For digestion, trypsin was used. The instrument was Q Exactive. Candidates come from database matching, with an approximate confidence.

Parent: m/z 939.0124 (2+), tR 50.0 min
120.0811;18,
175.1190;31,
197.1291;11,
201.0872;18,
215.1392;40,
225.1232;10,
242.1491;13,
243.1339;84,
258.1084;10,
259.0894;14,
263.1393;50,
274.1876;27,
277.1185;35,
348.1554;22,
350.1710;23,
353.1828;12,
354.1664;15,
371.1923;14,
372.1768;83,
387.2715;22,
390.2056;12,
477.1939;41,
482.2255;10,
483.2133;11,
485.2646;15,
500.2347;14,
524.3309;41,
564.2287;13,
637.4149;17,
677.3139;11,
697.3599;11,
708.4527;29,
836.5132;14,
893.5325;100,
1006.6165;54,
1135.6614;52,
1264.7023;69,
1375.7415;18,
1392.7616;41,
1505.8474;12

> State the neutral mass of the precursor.
Neutral mass = 2 × (m/z − 1.00728) = 1876.010 Da.

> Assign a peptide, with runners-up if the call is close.
1. LEELQEELGQALHIVR | high, 99%

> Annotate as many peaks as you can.
y1 175.12
a2 215.14
b2-H2O 225.12
LQ internal 242.15
b2 243.13
QE internal 258.11
y2 274.19
ELQ-H2O internal 353.18
b3-H2O 354.17
ELQ internal 371.19
b3 372.18
y3 387.27
b4 485.26
EELQ internal 500.23
y4 524.33
y5 637.41
y6 708.45
y7 836.51
y8 893.53
y9 1006.62
y10 1135.66
y11 1264.70
y12-NH3 1375.74
y12 1392.76
y13 1505.85

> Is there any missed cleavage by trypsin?
No missed sites.

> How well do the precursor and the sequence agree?
The calculated m/z equals 939.0100; accordingly, the error equals +2.6 ppm.